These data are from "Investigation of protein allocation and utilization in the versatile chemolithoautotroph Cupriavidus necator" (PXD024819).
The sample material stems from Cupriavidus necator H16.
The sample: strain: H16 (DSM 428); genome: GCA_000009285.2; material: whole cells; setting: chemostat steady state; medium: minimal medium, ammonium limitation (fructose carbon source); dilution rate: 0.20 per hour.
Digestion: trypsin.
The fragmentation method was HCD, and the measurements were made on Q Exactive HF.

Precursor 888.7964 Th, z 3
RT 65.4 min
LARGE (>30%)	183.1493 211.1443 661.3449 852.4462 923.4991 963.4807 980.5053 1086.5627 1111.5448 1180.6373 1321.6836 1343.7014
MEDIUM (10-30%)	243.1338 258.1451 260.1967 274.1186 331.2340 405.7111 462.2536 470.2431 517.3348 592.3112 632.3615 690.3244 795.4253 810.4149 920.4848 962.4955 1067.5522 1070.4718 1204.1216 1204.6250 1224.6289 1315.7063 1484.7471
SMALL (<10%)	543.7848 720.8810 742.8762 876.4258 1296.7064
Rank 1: SGIPISVHEFLYPLMQGYDSVALK (confident)
Modifications: none
Molecular formula: C124H190N28O35S
Precursor mass error: +0.2 ppm
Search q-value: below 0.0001
Protein: Tyrosine--tRNA ligase (tyrS, Q0KED1)
Position in protein: 176-199
Organism: Cupriavidus necator
Peak assignments: y8 852.4462, b12 1343.7014, y12 1321.6836, y10 1111.5448, b11 1180.6373, y12++ 661.3449, y9 980.5053, internal IP-CO 183.1493, internal IP 211.1443, y9-NH3 963.4807, y21++ isotope 1204.6250, b10 1067.5522, y11 1224.6289, y3 331.2340, y5 517.3348, y21++ 1204.1216, y7 795.4253, y13 1484.7471, b3 258.1451, y6 632.3615, internal PLMQ 470.2431, b9 920.4848, y2 260.1967, y9-H2O 962.4955, internal PLMQGY 690.3244, a12 1315.7063, y13++ 742.8762, b13++ 720.8810